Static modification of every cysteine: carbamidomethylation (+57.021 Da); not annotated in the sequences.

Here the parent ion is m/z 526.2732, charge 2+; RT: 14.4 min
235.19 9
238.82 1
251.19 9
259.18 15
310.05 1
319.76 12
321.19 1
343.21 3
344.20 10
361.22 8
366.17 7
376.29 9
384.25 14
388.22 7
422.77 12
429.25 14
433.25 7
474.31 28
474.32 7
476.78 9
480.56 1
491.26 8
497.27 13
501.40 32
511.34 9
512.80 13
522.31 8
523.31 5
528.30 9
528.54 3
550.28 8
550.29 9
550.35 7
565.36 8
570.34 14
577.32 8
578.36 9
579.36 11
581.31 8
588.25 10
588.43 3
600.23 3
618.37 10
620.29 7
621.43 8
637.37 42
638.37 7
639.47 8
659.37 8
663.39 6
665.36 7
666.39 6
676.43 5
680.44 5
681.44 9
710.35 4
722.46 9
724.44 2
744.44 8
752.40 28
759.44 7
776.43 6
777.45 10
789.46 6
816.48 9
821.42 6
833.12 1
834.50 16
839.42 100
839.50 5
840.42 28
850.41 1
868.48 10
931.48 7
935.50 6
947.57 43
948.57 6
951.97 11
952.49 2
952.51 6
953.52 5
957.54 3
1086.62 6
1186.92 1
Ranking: {"VLSDYLADR": "very high"}
Formula: C46H74N12O16; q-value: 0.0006; Species: Saccharomyces cerevisiae; Order not fixed by the main ion series: A7-R9
Annotation: 361.22 y3 +ADR, 474.31 y4 +L, 637.37 y5 +Y, 752.40 y6 +D, 839.42 y7 +S, 952.51 y8 +L, 476.78 y8^2, 578.36 b5, 343.21 y3-H2O, 344.20 y3-NH3, 620.29 y5-NH3, 821.42 y7-H2O, 935.50 y8-NH3, 744.44 b7-H2O, 550.29 a5, 663.39 a6, 638.37 y5 isotope

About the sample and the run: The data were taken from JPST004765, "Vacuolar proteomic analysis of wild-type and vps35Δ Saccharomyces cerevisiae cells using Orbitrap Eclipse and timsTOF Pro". The analysed material came from Saccharomyces cerevisiae. Label-free proteomics of vacuoles isolated from wild-type and vps35Δ (retromer-deficient) Saccharomyces cerevisiae BY4741 cells harvested at stationary phase. The aim is to identify retromer cargoes that accumulate on vacuoles when retromer fails and that promote vacuolar membrane curvature linked to lipid droplet degradation. Conditions of this sample: strain: BY4741; material: isolated vacuoles; genotype: vps35 deletion; time: stationary phase. enzyme=trypsin. Fragments were measured at unit resolution, so match them within 0.5 m/z.